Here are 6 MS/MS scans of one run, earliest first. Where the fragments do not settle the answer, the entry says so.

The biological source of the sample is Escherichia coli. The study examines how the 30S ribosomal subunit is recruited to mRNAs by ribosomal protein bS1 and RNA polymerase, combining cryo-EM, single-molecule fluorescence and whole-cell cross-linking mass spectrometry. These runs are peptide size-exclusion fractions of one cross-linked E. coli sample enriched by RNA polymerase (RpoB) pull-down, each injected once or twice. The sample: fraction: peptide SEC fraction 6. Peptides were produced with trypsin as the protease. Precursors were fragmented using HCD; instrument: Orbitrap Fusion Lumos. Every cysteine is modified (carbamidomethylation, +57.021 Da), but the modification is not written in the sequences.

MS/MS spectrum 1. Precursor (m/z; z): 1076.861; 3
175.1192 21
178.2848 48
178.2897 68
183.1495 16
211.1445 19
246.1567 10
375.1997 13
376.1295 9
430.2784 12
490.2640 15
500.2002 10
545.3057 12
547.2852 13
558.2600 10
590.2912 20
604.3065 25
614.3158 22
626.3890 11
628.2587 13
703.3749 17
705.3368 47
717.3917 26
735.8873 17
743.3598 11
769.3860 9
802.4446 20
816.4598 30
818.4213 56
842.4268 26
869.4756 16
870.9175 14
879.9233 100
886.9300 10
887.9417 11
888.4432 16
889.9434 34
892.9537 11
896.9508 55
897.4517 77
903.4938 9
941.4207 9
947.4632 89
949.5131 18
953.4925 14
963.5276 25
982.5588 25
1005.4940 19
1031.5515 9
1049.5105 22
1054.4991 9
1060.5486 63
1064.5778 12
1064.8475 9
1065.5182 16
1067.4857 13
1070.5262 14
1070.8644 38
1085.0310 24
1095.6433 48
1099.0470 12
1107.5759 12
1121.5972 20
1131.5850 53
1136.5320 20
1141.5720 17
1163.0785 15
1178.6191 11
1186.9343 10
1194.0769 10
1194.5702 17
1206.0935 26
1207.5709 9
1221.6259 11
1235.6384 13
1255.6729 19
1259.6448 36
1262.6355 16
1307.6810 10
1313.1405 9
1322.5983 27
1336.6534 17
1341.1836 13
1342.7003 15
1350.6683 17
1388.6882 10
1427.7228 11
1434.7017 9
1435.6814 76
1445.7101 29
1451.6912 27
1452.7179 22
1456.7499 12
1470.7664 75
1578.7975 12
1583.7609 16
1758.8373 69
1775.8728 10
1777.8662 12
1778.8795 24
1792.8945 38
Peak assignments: -
Putative peptide: none found
Measured neutral mass: 3227.561 Da

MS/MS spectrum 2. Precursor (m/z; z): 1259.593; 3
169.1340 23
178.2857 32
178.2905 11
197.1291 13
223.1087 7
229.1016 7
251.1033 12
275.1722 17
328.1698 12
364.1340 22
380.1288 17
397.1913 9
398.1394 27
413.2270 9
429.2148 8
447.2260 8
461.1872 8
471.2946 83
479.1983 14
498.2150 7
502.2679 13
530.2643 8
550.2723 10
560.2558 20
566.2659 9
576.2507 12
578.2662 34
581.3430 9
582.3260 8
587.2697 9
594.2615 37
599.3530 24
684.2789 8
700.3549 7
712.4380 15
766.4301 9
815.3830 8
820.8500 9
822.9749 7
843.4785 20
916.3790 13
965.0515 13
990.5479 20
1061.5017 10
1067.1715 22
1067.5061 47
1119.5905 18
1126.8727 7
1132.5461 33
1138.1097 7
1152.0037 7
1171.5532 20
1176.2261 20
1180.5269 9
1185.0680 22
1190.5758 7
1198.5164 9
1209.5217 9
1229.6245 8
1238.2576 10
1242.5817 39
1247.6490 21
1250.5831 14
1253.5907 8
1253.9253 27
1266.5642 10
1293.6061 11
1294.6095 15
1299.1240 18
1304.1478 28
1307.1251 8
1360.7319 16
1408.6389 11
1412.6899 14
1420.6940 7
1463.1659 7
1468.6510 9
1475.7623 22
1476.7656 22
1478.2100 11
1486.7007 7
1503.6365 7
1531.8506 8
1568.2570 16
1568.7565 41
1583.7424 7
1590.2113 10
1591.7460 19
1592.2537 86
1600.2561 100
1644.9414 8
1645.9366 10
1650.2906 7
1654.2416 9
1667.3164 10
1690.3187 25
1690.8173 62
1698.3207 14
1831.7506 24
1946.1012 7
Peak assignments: a2 at 223.1087 | b2 at 251.1033 | y3 at 275.1722 | internal-VPM at 328.1698 | b3-H2O at 380.1288 | b3 at 398.1394 | y5 at 471.2946 | b5-CH4SO at 530.2643 | a5 at 566.2659 | b5-H2O at 576.2507 | y6-NH3 at 582.3260 | internal-PMMNI at 587.2697 | b5 at 594.2615 | y6 at 599.3530 | internal-PMMNII at 700.3549 | y7 at 712.4380 | y8 at 843.4785 | y9 at 990.5479 | y10 at 1119.5905 | y32 3+ at 1176.2261 | b10 at 1180.5269 | y22 2+ at 1185.0680 | parent-CH4SO 3+ at 1238.2576 | y23 2+ at 1242.5817 | y11 at 1247.6490 | parent-H2O 3+ at 1253.5907 | parent-NH3 3+ at 1253.9253 | b11 at 1293.6061 | b11 iso1 at 1294.6095 | y24 2+ at 1299.1240 | y12 at 1360.7319 | b12 at 1408.6389 | y26 2+ at 1412.6899 | y13 at 1475.7623 | y13 iso1 at 1476.7656 | y27 2+ at 1478.2100 | y29-NH3 2+ at 1583.7424 | y29 2+ at 1592.2537 | y31 2+ at 1690.3187 | y31 2+ iso1 at 1690.8173
Putative peptide: YSM[Oxidation]PVPMMNIIN[Deamidated]GGEHADNNVDIQEFMIQPVGAK (confidence 75%); or YSMPVPM[Oxidation]MNIIN[Deamidated]GGEHADNNVDIQEFMIQPVGAK (confidence 20%)
Organism: Escherichia coli
Measured neutral mass: 3775.757 Da

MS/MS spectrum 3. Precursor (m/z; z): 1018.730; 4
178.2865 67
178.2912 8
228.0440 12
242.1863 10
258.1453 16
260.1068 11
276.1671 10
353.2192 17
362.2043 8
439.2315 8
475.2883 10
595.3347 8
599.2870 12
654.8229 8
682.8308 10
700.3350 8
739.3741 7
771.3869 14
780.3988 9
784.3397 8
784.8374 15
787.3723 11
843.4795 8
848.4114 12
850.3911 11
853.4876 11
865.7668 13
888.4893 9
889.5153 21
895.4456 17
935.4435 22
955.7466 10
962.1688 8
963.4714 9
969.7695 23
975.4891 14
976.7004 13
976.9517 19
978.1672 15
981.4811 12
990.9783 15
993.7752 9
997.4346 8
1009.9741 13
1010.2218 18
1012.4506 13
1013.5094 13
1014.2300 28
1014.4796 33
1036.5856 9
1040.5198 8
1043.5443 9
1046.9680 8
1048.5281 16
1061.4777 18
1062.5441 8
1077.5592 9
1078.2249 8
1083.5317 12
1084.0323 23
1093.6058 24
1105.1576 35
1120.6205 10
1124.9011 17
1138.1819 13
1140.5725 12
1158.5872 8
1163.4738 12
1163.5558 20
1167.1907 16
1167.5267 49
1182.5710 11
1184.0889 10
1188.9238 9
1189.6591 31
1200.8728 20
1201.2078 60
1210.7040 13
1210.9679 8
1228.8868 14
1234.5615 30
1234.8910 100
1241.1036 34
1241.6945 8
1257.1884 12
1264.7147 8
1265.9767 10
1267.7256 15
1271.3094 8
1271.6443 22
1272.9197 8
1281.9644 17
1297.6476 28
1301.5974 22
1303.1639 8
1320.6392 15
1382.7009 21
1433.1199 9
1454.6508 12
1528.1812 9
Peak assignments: b3 at 258.1453 | b4-H2O at 353.2192 | y3 at 439.2315 | y13 2+ at 784.3397 | y13 2+ iso1 at 784.8374 | y24 3+ at 969.7695 | parent-H2O 4+ at 1014.2300 | parent-NH3 4+ at 1014.4796 | y27 3+ at 1105.1576 | y28 3+ at 1138.1819 | y29 3+ at 1167.1907 | y29 3+ iso1 at 1167.5267 | y30 3+ at 1200.8728 | y30 3+ iso1 at 1201.2078 | y31 3+ at 1234.5615 | y31 3+ iso1 at 1234.8910
Putative peptide: GISITTSVMQFPYHDCLVNLLDTPGHE[Methyl]DFSEDTYR (confidence 15%); or GISITTSVMQFPYHDCLVNLLDTPGHEDFSE[Methyl]DTYR (confidence 10%); or GISITTSVMQFPYHDCLVNLLDTPGHED[Methyl]FSEDTYR (confidence 5%)
Measured neutral mass: 4070.891 Da

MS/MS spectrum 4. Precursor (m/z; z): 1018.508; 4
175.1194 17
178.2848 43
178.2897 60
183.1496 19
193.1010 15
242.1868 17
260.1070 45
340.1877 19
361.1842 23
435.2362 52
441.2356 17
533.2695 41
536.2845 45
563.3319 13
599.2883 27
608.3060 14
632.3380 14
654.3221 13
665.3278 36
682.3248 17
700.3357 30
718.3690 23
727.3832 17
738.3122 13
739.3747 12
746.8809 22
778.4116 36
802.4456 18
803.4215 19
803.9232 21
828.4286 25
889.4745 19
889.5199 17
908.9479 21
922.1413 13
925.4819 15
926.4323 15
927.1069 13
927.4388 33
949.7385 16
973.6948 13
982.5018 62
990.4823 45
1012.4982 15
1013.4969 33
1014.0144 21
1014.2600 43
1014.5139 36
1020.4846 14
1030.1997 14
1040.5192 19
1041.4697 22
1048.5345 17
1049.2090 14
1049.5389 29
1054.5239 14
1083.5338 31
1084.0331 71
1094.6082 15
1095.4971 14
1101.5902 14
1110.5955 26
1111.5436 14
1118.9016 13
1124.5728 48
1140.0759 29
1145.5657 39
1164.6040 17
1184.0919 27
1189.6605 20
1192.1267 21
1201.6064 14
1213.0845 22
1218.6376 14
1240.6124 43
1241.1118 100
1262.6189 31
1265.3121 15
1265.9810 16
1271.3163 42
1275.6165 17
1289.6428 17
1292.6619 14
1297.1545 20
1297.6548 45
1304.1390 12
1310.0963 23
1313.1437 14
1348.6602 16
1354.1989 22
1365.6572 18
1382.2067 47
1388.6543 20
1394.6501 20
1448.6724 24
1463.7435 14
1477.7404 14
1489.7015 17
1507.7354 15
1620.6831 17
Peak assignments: b2 at 260.1070 | y4 at 563.3319 | b5 at 599.2883 | b6-H2O at 682.3248 | b6 at 700.3357 | y7-NH3 at 889.4745 | y15 2+ at 908.9479 | b8 at 926.4323 | b8 iso1 at 927.4388 | y16 2+ at 990.4823 | parent-NH3 4+ at 1014.0144 | parent-NH3 4+ iso1 at 1014.2600 | parent-NH3 4+ iso2 at 1014.5139 | y18 2+ at 1083.5338 | y18 2+ iso1 at 1084.0331 | y9 at 1110.5955 | y19 2+ at 1140.0759 | y21 2+ at 1240.6124 | y21 2+ iso1 at 1241.1118 | y22 2+ at 1297.1545 | y22 2+ iso1 at 1297.6548 | y24 2+ at 1382.2067 | b14 at 1477.7404
Putative peptide: VCPIETPEGPNIGLINSLSVYAQTNEYGFLETPYRK isolated at M+1 (confidence 50%); or VCPIETPEGPNIGLIN[Deamidated]SLSVYAQTNEYGFLETPYRK (confidence 25%); or VCPIETPEGPN[Deamidated]IGLINSLSVYAQTNEYGFLETPYRK (confidence 10%)
Organism: Escherichia coli
Measured neutral mass: 4070.003 Da (M+1 peak)

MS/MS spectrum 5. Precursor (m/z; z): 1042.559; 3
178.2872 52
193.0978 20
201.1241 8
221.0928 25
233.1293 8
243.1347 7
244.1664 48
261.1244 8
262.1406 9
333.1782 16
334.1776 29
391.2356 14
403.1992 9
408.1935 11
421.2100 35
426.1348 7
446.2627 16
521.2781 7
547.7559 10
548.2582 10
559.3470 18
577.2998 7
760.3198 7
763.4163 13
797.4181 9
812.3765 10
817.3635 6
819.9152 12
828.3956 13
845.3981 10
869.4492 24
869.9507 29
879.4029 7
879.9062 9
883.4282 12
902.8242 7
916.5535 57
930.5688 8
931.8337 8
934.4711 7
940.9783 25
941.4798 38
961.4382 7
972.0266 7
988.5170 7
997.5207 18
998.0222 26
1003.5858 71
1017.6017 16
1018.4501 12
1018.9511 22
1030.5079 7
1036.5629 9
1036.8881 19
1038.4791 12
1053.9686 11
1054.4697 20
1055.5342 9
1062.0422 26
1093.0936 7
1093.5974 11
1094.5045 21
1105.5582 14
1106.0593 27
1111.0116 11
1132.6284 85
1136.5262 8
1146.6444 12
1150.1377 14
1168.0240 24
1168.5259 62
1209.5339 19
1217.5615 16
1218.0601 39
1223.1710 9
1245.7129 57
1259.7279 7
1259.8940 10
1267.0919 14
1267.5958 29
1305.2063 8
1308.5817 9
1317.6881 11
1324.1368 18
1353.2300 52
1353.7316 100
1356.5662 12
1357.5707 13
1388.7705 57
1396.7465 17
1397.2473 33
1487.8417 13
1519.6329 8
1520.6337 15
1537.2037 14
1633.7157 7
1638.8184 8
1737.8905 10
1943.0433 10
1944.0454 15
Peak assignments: a2 at 193.0978 | internal-LS at 201.1241 | b2 at 221.0928 | internal-PY-CO at 233.1293 | internal-VE[Methyl] at 243.1347 | internal-PY at 261.1244 | y2 at 262.1406 | y3 at 333.1782 | b3 at 334.1776 | b4-H2O at 403.1992 | internal-PYF at 408.1935 | b4 at 421.2100 | y4 at 446.2627 | internal-PYFI at 521.2781 | y5 at 559.3470 | internal-PYFINK at 763.4163 | b15 2+ at 819.9152 | b7 at 828.3956 | b16 2+ at 869.4492 | b16 2+ iso1 at 869.9507 | y8 at 916.5535 | b17 2+ at 940.9783 | b8 at 941.4798 | y18 2+ at 972.0266 | b18-H2O 2+ at 988.5170 | b18 2+ at 997.5207 | b18 2+ iso1 at 998.0222 | y9 at 1003.5858 | parent-H2O 3+ at 1036.5629 | parent-NH3 3+ at 1036.8881 | b19 2+ at 1062.0422 | y20 2+ at 1093.0936 | y20 2+ iso1 at 1093.5974 | b20 2+ at 1105.5582 | b20 2+ iso1 at 1106.0593 | y10 at 1132.6284 | y22 2+ at 1223.1710 | y11 at 1245.7129 | y24 2+ at 1353.2300 | y24 2+ iso1 at 1353.7316 | y12 at 1388.7705 | y25 2+ at 1396.7465 | b25 2+ at 1397.2473 | y13 at 1487.8417 | b15 at 1638.8184 | b16 at 1737.8905 | y18 at 1943.0433 | y18 iso1 at 1944.0454
Putative peptide: GYLSPYFINKPETGAVE[Methyl]LESPFILLADK (confidence 90%)
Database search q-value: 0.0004
Organism: Escherichia coli
Measured neutral mass: 3124.655 Da

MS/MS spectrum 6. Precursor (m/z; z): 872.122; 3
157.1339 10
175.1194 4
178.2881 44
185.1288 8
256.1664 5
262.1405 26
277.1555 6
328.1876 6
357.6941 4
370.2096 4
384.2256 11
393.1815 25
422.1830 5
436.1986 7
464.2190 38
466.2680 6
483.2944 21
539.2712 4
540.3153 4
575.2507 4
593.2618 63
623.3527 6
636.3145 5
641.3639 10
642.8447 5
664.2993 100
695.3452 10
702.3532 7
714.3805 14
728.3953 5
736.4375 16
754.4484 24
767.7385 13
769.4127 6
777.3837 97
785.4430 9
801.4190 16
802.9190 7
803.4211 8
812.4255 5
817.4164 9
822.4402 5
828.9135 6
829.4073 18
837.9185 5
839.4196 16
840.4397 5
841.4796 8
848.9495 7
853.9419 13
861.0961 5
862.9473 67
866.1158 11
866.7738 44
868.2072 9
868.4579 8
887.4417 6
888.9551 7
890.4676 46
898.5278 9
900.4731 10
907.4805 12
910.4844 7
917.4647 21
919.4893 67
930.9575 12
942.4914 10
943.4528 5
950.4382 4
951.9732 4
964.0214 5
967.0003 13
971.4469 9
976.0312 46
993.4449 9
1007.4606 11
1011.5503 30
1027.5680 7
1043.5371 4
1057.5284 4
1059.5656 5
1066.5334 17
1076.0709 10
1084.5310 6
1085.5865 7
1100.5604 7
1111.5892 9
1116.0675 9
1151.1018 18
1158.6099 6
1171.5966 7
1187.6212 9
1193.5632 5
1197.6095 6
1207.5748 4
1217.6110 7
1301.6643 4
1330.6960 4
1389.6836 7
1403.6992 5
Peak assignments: a2 at 157.1339 | b2 at 185.1288 | b3 at 256.1664 | y2 at 262.1405 | b4 at 384.2256 | y3 at 393.1815 | y4 at 464.2190 | b5-NH3 at 466.2680 | b5 at 483.2944 | b6 at 540.3153 | y5-H2O at 575.2507 | y5 at 593.2618 | b7-H2O at 623.3527 | b7 at 641.3639 | y6 at 664.2993 | b8-H2O at 736.4375 | b8 at 754.4484 | y7 at 777.3837 | b9 at 841.4796 | b18-H2O 2+ at 853.9419 | b18 2+ at 862.9473 | parent-H2O 3+ at 866.1158 | y17 2+ at 887.4417 | y8 at 890.4676 | b19-H2O 2+ at 910.4844 | b19 2+ at 919.4893 | y18 2+ at 930.9575 | b20 2+ at 976.0312 | b21 2+ at 1011.5503 | y21-H2O 2+ at 1057.5284 | y21 2+ at 1066.5334 | b22 2+ at 1076.0709 | b23 2+ at 1111.5892 | y22 2+ at 1116.0675
Putative peptide: AIAQVGTISANSD[Dehydrated]ETVGKLIAEAMDK (confidence 25%); or AIAQVGTISANS[Dehydrated]DETVGKLIAEAMDK (confidence 25%); or AIAQVGTISANSDET[Dehydrated]VGKLIAEAMDK (confidence 20%); or AIAQVGTISANSDE[Dehydrated]TVGKLIAEAMDK (confidence 15%)
Organism: Escherichia coli
Measured neutral mass: 2613.344 Da